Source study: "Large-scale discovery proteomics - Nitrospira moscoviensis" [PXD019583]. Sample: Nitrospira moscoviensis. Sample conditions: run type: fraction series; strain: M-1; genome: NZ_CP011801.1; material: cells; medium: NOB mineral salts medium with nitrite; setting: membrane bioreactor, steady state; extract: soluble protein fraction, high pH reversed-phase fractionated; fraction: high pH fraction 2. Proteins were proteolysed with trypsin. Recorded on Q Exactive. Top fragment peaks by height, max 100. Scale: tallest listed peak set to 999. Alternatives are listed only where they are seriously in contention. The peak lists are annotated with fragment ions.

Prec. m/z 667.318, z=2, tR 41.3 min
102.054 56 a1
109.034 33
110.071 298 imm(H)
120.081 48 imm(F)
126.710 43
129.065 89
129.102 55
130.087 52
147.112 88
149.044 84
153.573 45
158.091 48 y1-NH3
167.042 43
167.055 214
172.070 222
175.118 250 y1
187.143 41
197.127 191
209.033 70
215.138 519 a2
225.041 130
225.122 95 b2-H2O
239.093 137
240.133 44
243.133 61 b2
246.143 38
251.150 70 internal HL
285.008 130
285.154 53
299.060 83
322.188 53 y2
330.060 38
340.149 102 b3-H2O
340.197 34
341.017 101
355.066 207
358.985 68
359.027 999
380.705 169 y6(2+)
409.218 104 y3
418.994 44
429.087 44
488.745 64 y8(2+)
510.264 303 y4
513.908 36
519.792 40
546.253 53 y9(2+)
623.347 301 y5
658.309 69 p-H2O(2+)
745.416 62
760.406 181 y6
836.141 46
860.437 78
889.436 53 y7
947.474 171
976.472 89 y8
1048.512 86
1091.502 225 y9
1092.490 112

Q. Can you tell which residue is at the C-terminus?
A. R, that is, arginine.

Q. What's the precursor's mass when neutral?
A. First m/z − 1.00728, then × 2: 1332.621 Da.

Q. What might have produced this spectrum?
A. EIDSEHLTSFR (confident)
Likely co-fragmented peptide: GNLTSDEQTVLR (2+, m/z 666.84): b2 172.070, b3 285.154, y6 745.416, y7 860.437, y8 947.474